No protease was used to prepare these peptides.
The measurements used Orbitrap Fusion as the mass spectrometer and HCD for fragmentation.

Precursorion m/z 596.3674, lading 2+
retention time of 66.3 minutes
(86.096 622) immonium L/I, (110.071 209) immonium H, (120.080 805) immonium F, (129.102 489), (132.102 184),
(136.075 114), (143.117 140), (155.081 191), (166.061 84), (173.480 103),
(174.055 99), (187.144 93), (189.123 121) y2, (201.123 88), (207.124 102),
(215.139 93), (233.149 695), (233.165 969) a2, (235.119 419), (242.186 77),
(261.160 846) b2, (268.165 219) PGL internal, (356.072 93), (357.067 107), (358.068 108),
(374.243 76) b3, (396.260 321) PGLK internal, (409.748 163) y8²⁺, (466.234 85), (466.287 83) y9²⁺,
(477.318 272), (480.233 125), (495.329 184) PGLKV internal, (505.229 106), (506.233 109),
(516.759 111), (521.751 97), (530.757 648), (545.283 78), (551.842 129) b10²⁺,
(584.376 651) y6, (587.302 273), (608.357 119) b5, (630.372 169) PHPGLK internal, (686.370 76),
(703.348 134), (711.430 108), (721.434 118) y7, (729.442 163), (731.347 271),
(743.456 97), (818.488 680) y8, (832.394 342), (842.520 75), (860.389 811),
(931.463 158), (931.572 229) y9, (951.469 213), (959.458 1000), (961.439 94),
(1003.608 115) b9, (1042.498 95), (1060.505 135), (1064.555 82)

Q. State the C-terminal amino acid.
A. Alanine, A.

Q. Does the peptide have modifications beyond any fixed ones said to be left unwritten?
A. Nope.

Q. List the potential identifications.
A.
- FLLPHPGLKVA - 0.99

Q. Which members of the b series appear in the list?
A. b2, b3, b5, b9 and b10.